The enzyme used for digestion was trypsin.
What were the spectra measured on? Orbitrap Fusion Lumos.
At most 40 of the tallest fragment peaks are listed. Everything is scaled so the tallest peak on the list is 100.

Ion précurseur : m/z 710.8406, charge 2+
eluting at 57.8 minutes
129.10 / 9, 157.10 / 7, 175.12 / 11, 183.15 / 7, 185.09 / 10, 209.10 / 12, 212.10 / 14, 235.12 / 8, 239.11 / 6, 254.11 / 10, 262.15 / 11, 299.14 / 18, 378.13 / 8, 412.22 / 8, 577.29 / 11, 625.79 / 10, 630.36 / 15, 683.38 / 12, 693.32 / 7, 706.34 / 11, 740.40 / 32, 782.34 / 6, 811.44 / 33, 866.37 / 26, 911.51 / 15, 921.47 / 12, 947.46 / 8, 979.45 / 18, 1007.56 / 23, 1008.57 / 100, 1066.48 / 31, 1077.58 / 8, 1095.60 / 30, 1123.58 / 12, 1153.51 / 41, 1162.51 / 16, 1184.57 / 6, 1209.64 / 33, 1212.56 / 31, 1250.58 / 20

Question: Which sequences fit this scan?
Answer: GIPSSLC[Carbamidomethyl]ESEVSR (prob. 99%)

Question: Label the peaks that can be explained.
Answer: 1153.51 = y10, 1066.48 = y9, 866.37 = y7, 1250.58 = y11, 979.45 = y8, 262.15 = y2, 706.34 = y6, 577.29 = y5, 175.12 = y1, 625.79 = y11²⁺

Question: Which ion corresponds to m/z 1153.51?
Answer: m/z 1153.51 is y10: the last 10 residues (SSLCESEVSR), charge 1+.

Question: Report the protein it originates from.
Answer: ABC transporter domain-containing protein (g.37359, A0A1B6GZC0, Cuerna arida), residues 980 to 992.

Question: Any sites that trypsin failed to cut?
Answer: None present.